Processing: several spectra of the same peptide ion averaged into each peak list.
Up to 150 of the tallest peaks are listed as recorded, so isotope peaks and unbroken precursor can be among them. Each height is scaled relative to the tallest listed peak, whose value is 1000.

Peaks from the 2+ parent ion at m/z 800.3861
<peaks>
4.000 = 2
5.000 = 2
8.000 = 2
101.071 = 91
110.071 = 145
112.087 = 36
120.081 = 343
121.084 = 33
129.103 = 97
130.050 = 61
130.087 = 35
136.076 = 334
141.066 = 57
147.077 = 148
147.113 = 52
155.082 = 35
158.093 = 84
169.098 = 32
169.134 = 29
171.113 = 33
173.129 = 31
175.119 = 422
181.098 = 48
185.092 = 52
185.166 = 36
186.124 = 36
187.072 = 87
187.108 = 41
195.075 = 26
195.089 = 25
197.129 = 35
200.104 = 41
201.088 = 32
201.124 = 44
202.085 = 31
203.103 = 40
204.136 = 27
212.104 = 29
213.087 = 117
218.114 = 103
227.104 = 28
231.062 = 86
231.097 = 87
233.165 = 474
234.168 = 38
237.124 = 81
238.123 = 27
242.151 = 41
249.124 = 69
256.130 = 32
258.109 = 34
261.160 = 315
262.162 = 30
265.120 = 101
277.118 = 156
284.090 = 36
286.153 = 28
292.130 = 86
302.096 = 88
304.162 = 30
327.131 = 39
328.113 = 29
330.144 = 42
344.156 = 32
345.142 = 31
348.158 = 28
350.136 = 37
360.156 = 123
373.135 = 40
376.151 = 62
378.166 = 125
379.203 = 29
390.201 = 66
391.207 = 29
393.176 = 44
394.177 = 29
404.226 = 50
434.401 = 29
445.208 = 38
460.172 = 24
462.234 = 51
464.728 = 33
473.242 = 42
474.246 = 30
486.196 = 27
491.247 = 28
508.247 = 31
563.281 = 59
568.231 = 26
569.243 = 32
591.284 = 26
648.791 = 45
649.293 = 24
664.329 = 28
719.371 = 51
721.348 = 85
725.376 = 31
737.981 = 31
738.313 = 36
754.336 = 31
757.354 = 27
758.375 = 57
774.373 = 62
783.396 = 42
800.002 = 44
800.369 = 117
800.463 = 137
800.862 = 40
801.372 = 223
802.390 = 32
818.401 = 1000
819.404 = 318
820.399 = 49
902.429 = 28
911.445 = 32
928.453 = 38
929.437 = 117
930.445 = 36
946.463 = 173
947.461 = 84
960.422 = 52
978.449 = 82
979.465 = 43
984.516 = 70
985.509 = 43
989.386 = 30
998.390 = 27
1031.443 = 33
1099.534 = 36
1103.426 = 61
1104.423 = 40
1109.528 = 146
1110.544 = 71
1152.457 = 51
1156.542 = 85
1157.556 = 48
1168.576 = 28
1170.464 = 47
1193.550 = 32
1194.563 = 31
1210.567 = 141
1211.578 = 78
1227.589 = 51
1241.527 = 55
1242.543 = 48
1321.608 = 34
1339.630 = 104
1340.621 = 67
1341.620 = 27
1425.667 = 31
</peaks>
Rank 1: IFETYQPGTTTGER, probability 0.99
Modified residues: none
Molecular formula: C70H106N18O25
Calculated mass: 1598.7577 Da
From protein: HTH-type transcriptional regulator PuuR (puuR, P0A9U6)
Protein positions: 110-123
Fragment annotation:
| m/z | ion |
|---|---|
| 101.071 | immonium Q |
| 112.087 | immonium R-NH3 |
| 120.081 | immonium F |
| 121.084 | immonium F isotope |
| 136.076 | immonium Y |
| 155.082 | int. PG |
| 158.093 | y1-NH3 |
| 175.119 | y1 |
| 185.092 | int. TT-H2O |
| 187.072 | int. GE |
| 203.103 | int. TT |
| 213.087 | int. ET-H2O |
| 231.097 | int. ET |
| 233.165 | a2 |
| 234.168 | a2 isotope |
| 237.124 | int. TY-CO |
| 238.123 | int. PGT-H2O |
| 249.124 | int. FE-CO |
| 256.130 | int. PGT |
| 261.160 | b2 |
| 262.162 | b2 isotope |
| 265.120 | int. TY |
| 277.118 | int. FE |
| 286.153 | y2-H2O |
| 292.130 | int. YQ |
| 304.162 | y2 |
| 344.156 | y3-NH3 |
| 360.156 | int. FET-H2O |
| 378.166 | int. FET |
| 390.201 | b3 |
| 391.207 | b3 isotope |
| 393.176 | int. TYQ |
| 445.208 | y4-NH3 |
| 462.234 | y4 |
| 464.728 | y9-H2O++ |
| 473.242 | b4-H2O |
| 491.247 | b4 |
| 563.281 | y5 |
| 664.329 | y6 |
| 721.348 | y7 |
| 818.401 | y8 |
| 819.404 | y8 isotope |
| 820.399 | y8 2nd isotope |
| 928.453 | y9-H2O |
| 929.437 | y9-NH3 |
| 930.445 | y9-NH3 isotope |
| 946.463 | y9 |
| 947.461 | y9 isotope |
| 1109.528 | y10 |
| 1110.544 | y10 isotope |
| 1193.550 | y11-NH3 |
| 1194.563 | y11-NH3 isotope |
| 1210.567 | y11 |
| 1211.578 | y11 isotope |
| 1321.608 | y12-H2O |
| 1339.630 | y12 |
| 1340.621 | y12 isotope |
| 1341.620 | y12 2nd isotope |
| 1425.667 | b13 |

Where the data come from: The analysed material came from Escherichia coli. Fragmentation type: HCD.